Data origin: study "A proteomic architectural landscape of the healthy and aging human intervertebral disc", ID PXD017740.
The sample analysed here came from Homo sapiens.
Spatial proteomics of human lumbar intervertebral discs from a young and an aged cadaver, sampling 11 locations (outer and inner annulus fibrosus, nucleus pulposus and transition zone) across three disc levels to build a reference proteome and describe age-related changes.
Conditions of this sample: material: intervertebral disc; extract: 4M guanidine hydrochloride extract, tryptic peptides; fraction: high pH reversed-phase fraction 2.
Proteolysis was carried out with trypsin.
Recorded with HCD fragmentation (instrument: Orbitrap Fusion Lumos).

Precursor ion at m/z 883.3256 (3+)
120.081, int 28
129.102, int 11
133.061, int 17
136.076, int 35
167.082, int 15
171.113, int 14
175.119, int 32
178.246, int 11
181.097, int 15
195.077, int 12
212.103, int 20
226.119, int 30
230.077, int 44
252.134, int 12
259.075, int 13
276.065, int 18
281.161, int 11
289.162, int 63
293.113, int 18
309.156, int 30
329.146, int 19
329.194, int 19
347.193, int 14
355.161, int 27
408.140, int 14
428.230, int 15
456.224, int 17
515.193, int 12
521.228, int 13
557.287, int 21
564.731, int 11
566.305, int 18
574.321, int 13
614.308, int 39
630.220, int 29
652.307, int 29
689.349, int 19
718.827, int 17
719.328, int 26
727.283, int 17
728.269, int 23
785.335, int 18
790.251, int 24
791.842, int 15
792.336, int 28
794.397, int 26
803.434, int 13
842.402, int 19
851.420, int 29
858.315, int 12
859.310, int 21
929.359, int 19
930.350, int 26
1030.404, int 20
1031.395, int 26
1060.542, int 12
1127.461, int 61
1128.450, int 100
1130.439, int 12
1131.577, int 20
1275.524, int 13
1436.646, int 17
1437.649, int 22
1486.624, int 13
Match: DC[Carbamidomethyl]PQEC[Carbamidomethyl]DC[Carbamidomethyl]PPNFPTAMYC[Carbamidomethyl]DN[Deamidated]R
Certainty: 0.85
Other contenders: n/a
Mods: carbamidomethylation on C2, carbamidomethylation on C6, carbamidomethylation on C8, carbamidomethylation on C18 and deamidation on N20
Theoretical neutral mass: 2646.9542 Da
Protein match: Fibromodulin (FMOD, Q06828)
Protein positions: 75-95
Protein's organism: Homo sapiens
Fragment assignments:
ion	m/z
y_9	1128.450
imm(Y)	136.076
y_1	175.119
int PPN	309.156
b_5	630.220
y_13^2	792.336
imm(F)	120.081
int PQE	355.161
y_7	930.350
y_8	1031.395
b_6	790.251
y_5	728.269
y_6	859.310
b_2	276.065
int PPNF	456.224
y_12	1486.624
y_10	1275.524
int C[Carbamidomethyl]PQE	515.193
y_9^2	564.731